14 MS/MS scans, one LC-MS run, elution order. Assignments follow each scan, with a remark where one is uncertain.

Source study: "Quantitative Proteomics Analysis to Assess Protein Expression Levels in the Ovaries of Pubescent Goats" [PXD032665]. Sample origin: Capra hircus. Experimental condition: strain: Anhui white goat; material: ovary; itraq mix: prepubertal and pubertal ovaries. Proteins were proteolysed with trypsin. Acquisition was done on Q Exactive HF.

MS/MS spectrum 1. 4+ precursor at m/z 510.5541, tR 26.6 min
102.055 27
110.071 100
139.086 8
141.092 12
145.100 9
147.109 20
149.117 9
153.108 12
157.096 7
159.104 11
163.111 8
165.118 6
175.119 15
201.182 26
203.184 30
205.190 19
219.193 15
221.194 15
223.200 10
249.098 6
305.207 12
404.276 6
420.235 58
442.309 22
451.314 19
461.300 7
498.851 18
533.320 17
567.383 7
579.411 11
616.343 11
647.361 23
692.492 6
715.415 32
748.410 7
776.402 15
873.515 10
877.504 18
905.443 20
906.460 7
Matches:
  (itraq8)-DLNEEHLK(itraq8)K(itraq8) selected as M+1	very high
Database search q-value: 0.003
What each peak is:
451.314 y1
442.309 y2++
498.851 y3++
567.383 y4++
420.235 b1
533.320 b2
647.361 b3
776.402 b4
905.443 b5
748.410 a4
102.055 imm(E)
110.071 imm(H)

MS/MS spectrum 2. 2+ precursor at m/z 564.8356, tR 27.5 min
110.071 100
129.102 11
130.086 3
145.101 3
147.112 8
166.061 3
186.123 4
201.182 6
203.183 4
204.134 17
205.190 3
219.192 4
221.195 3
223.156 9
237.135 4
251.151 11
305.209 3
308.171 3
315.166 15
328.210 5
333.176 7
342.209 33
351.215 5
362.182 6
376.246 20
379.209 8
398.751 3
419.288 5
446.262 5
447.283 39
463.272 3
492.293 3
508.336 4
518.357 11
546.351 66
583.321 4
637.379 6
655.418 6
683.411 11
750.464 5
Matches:
  AAVHLEGK(itraq8)	low
What each peak is:
508.336 y2
637.379 y3
750.464 y4
379.209 b4
492.293 b5
351.215 a4
308.171 internal-AVH
110.071 imm(H)

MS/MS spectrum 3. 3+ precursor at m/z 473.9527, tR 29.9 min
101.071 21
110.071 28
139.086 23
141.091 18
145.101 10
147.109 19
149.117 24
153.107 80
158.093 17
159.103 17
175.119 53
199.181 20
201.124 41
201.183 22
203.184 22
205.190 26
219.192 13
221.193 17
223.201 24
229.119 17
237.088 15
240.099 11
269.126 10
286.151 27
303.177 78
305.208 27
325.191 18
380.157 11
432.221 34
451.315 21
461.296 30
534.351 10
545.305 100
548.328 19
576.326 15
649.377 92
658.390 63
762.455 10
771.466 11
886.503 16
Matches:
  TK(itraq8)DLIIEQR	very high
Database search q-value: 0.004
What each peak is:
175.119 y1
303.177 y2
432.221 y3
545.305 y4
658.390 y5
771.466 y6
886.503 y7
534.351 b2
649.377 b3
325.191 b3++
762.455 b4
158.093 y1-NH3
286.151 y2-NH3
201.124 internal-DL-CO
229.119 internal-DL
101.071 imm(Q)

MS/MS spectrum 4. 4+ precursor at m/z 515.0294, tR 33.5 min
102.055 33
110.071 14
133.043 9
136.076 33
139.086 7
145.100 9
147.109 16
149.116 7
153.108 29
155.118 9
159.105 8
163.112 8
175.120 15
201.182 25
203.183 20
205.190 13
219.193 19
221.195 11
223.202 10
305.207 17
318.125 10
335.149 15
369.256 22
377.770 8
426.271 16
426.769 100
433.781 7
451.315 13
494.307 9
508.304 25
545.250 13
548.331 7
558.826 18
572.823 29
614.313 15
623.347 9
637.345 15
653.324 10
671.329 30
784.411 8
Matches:
  (itraq8)-K(itraq8)DYEEIGPS(-h2o)IC(cam)R	high
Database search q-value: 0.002; Species: Capra hircus
What each peak is:
175.120 y1
335.149 y2
614.313 y5
671.329 y6
784.411 y7
369.256 b1++
426.769 b2++
508.304 b3++
572.823 b4++
637.345 b5++
318.125 y2-NH3
653.324 y6-H2O
102.055 imm(E)
133.043 imm(C(cam))
136.076 imm(Y)

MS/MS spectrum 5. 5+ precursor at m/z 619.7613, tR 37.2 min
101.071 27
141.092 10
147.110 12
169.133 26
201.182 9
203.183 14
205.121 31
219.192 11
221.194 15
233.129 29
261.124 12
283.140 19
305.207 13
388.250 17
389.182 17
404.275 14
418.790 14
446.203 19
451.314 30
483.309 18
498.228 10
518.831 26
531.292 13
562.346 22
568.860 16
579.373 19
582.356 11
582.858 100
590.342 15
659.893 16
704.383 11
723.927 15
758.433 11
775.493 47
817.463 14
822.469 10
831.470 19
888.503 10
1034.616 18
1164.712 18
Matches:
  (itraq8)-VK(itraq8)EAQPGQSQVPYQGLPVQK(itraq8) selected as M+1	very high
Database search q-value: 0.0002
What each peak is:
451.314 y1
579.373 y2
775.493 y4
388.250 y4++
888.503 y13++
404.275 b1
418.790 b2++
483.309 b3++
518.831 b4++
1164.712 b5
582.858 b5++
659.893 b7++
723.927 b8++
831.470 b10++
562.346 y2-NH3
758.433 b9-H2O++
822.469 b10-H2O++
233.129 internal-PY-CO
261.124 internal-PY
283.140 internal-QPG
389.182 internal-PYQ
446.203 internal-PYQG
498.228 internal-PGQSQ
101.071 imm(Q)

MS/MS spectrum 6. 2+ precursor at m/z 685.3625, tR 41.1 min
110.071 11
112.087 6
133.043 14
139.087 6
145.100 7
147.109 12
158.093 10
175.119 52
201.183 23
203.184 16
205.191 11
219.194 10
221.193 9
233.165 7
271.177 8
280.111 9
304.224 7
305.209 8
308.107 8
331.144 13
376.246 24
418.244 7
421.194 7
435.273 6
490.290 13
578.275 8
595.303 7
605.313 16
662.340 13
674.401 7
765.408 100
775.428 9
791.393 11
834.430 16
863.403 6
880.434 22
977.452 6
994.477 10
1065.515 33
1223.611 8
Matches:
  (itraq8)-ANN(deam)GIC(cam)FLR	very high
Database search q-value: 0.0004
What each peak is:
175.119 y1
435.273 y3
595.303 y4
765.408 y6
880.434 y7
994.477 y8
376.246 b1
490.290 b2
605.313 b3
662.340 b4
775.428 b5
158.093 y1-NH3
271.177 y2-NH3
418.244 y3-NH3
578.275 y4-NH3
863.403 y7-NH3
977.452 y8-NH3
280.111 internal-C(cam)F-CO
308.107 internal-C(cam)F
331.144 internal-GIC(cam)
112.087 imm(R-NH3)
133.043 imm(C(cam))

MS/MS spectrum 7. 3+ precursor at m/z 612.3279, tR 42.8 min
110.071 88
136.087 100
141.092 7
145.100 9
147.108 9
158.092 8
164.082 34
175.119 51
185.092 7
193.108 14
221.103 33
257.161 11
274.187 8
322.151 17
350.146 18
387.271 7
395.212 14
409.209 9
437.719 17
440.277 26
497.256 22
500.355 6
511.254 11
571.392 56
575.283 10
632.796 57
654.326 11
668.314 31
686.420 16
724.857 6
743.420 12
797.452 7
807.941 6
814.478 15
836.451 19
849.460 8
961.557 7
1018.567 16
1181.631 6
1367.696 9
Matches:
  (itraq8)-GN(deam)QPDGRM(ox)SVVVVR	moderate
  (itraq8)-GNQ(deam)PDGRM(ox)SVVVVR	very low
What each peak is, assuming the first:
175.119 y1
274.187 y2
571.392 y5
961.557 y8
632.796 b9++
158.092 y1-NH3
257.161 y2-NH3

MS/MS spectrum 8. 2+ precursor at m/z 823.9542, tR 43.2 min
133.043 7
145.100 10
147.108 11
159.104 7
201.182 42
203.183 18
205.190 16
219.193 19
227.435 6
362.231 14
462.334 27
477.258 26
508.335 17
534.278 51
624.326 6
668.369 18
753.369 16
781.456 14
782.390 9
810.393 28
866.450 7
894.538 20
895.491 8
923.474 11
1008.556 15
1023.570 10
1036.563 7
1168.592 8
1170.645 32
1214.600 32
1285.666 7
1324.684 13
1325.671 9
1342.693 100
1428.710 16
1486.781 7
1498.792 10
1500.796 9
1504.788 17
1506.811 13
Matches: no peptide assigned

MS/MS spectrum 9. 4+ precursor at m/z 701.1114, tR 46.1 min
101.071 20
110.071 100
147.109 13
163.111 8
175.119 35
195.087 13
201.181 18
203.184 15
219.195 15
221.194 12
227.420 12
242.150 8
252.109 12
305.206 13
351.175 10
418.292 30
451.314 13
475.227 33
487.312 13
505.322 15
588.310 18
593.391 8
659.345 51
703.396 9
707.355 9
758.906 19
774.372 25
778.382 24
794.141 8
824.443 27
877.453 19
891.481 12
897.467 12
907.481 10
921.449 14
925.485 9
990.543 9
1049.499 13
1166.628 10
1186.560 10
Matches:
  (itraq8)-LSFGDTLQVHNVHGAFN(deam)ALGGADR	very high
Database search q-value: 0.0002
What each peak is:
175.119 y1
475.227 y5
588.310 y6
659.345 y7
774.372 y8
921.449 y9
1049.499 y11
1186.560 y12
418.292 b1
505.322 b2
824.443 b5
925.485 b6
1166.628 b8
758.906 b11++
487.312 b2-H2O
907.481 b6-H2O
195.087 internal-HG
242.150 internal-LQ
252.109 internal-HN
351.175 internal-VHN
101.071 imm(Q)
110.071 imm(H)

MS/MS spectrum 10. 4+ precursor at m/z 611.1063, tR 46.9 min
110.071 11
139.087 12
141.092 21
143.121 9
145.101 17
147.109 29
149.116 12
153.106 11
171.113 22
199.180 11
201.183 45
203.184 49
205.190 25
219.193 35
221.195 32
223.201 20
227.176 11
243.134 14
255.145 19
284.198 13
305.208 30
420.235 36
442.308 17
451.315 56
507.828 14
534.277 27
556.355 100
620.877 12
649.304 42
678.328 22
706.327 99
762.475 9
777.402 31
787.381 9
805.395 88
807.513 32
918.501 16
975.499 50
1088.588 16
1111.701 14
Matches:
  (itraq8)-DNN(deam)GVIGLLEPMK(itraq8)K(itraq8)	very high
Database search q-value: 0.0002; Species: Capra hircus
What each peak is:
451.315 y1
442.308 y2++
507.828 y3++
1111.701 y4
556.355 y4++
620.877 y5++
762.475 y8++
420.235 b1
534.277 b2
649.304 b3
706.327 b4
805.395 b5
975.499 b7
1088.588 b8
787.381 b5-H2O
678.328 a4
777.402 a5
171.113 internal-IG
199.180 internal-LL-CO
227.176 internal-LL
243.134 internal-LE
305.208 cleaved tag

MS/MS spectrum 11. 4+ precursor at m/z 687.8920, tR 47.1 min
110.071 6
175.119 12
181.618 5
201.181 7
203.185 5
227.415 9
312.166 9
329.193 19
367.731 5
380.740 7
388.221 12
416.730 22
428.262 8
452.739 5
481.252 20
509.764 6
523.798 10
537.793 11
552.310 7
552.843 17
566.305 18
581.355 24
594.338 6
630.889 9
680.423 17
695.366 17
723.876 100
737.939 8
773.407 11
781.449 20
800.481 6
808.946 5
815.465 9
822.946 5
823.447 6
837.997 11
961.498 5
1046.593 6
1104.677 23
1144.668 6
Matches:
  (itraq8)-RAQDEGLLSD(cam)VVPFK(itraq8)VPGR	low
What each peak is:
175.119 y1
329.193 y3
428.262 y4
1104.677 y7
552.843 y7++
737.939 y10++
781.449 y11++
837.997 y12++
388.221 b4++
452.739 b5++
961.498 b6
481.252 b6++
537.793 b7++
594.338 b8++
723.876 b10++
773.407 b11++
822.946 b12++
312.166 y3-NH3
823.447 b12++ iso1

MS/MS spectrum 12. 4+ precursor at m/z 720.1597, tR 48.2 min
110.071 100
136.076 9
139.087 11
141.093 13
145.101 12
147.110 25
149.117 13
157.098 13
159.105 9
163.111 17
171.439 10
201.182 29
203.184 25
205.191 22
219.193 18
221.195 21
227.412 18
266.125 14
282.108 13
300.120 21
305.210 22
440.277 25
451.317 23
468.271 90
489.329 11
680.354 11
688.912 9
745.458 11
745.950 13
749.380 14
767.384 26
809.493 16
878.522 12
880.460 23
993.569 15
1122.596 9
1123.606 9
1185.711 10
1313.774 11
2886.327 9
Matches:
  (itraq8)-YPDSILEHQIQVRPFNALK(itraq8) selected as M+1	very high
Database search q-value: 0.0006; Species: Capra hircus
What each peak is:
451.317 y1
688.912 y9++
745.458 y10++
809.493 y11++
468.271 b1
680.354 b3
767.384 b4
880.460 b5
993.569 b6
1122.596 b7
749.380 b4-H2O
440.277 a1
266.125 internal-HQ
282.108 internal-PDS-H2O
300.120 internal-PDS
110.071 imm(H)
136.076 imm(Y)
305.210 cleaved tag
1123.606 b7 iso1

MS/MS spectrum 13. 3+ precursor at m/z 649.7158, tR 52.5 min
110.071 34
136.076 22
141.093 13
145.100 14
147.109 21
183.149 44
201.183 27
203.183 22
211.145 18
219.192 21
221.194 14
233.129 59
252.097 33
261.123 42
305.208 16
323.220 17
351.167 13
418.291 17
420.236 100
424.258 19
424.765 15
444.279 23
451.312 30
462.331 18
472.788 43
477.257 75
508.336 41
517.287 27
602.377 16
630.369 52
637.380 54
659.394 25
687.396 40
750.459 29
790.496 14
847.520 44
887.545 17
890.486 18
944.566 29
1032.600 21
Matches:
  (itraq8)-DPIPYLPPLE(cam)K(itraq8)	high
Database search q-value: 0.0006; Species: Capra hircus
What each peak is:
451.312 y1
637.380 y2
750.459 y3
847.520 y4
424.258 y4++
944.566 y5
472.788 y5++
659.394 y8++
420.236 b1
517.287 b2
630.369 b3
890.486 b5
602.377 a3
183.149 internal-PI-CO
211.145 internal-PI
233.129 internal-PY-CO
261.123 internal-PY
136.076 imm(Y)
305.208 cleaved tag

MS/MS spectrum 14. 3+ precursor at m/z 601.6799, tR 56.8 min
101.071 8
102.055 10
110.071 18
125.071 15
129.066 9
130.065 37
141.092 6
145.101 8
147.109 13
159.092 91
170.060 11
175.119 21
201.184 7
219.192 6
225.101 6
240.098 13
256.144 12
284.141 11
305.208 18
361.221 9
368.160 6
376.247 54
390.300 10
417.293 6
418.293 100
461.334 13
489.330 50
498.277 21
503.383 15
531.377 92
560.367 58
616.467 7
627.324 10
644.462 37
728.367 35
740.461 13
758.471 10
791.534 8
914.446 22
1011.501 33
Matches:
  (itraq8)-LLLFPWTEHSVR selected as M+1	very high
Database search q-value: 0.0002
What each peak is:
175.119 y1
361.221 y3
498.277 y4
627.324 y5
728.367 y6
914.446 y7
1011.501 y8
418.293 b1
531.377 b2
644.462 b3
791.534 b4
390.300 a1
503.383 a2
616.467 a3
256.144 internal-PW-CO
284.141 internal-PW
102.055 imm(E)
110.071 imm(H)
159.092 imm(W)